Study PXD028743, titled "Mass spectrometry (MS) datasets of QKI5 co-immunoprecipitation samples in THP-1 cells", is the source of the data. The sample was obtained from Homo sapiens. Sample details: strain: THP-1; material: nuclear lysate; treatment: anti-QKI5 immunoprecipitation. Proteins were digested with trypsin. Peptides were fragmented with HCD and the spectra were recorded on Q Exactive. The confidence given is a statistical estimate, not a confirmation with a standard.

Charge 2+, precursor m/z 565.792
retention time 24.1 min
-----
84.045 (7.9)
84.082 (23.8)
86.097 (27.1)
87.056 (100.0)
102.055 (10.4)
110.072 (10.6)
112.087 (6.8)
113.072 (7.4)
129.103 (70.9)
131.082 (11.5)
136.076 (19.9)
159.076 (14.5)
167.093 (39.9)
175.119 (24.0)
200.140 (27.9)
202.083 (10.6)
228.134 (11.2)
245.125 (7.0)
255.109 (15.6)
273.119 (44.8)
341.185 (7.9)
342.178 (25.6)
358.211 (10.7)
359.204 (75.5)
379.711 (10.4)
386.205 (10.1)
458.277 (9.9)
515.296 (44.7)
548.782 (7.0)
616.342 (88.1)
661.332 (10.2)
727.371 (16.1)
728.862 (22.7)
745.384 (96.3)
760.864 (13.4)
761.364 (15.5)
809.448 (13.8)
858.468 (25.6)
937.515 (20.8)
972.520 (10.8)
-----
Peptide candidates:
  ASNLETGVPSR - 99%
Mods: none | Molecular formula: C46H79N15O18 | Intensity explained: 72% | Bonds covered: 8 of 10 | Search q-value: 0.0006 | From protein: Immunoglobulin kappa variable 1-33 (IGKV1-33, P01594) | Stretches of unproven order: A1-S2, P9-S10
Annotation:
84.045 immonium E-H2O
86.097 immonium L/I
87.056 immonium N
102.055 immonium E
112.087 immonium R-NH3
131.082 a2
159.076 b2
175.119 y1
200.140 internal-NL-CO
202.083 internal-SN
228.134 internal-NL
245.125 a3
255.109 b3-H2O
273.119 b3
341.185 internal-GVPS
342.178 y3-NH3
358.211 a4
359.204 y3
386.205 b4
458.277 y4
515.296 y5
616.342 y6
727.371 y7-H2O
745.384 y7
858.468 y8
972.520 y9